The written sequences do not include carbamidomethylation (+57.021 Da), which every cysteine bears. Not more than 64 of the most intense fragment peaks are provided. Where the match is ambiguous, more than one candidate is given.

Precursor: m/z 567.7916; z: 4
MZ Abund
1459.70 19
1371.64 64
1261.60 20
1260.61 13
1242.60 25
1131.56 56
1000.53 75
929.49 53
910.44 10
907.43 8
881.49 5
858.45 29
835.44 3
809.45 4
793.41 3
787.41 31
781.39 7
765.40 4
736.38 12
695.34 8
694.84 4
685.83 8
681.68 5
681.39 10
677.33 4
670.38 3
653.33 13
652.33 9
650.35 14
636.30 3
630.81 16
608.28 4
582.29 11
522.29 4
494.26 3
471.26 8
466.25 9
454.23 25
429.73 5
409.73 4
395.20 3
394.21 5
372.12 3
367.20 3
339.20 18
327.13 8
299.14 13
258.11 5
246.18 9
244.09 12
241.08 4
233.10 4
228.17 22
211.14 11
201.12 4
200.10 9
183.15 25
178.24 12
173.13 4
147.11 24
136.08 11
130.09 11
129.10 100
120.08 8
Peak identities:
147.11,y1 +K
246.18,y2 +V
522.29,y4 +EF
650.35,y5 +Q
787.41,y6 +H
394.21,y6^2+
858.45,y7 +A
429.73,y7^2+
929.49,y8 +A
1000.53,y9 +A
1131.56,y10 +M
1260.61,y11 +E
630.81,y11^2+
694.84,y12^2+ +Q
1459.70,y13 +A
228.17,b2 +VK
681.39,b6
809.45,b7 +Q
129.10,y1-H2O
130.09,y1-NH3
1242.60,y11-H2O
1371.64,y12-NH3
685.83,y12-H2O^2+
211.14,b2-NH3
200.10,int. QA
244.09,int. QD
258.11,int. QE
339.20,int. PLQ
454.23,int. PLQD
582.29,int. PLQDQ
653.33,int. PLQDQA
120.08,Imm-F
First choice: VKPLQDQAQEMAAAHQEFVK
Confidence: 99%
Mods: none | Precursor error: +0.2 ppm | Explained intensity: 76% | Backbone bonds with an ion: 14 of 19 | Protein match: Splicing factor 3A subunit 3 (LOC113496758, A0A7E5VUE3) | Species: Trichoplusia ni | Neutral mass: 2267.137 Da

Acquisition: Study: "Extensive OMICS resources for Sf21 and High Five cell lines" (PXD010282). Species listed for the study: Spodoptera frugiperda and Trichoplusia ni. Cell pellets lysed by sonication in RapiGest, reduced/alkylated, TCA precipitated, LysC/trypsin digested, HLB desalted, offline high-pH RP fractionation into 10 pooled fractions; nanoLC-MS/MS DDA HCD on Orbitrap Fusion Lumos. Proteolytic enzyme: trypsin. Charge deconvolution was applied to those fragments whose charge was readable.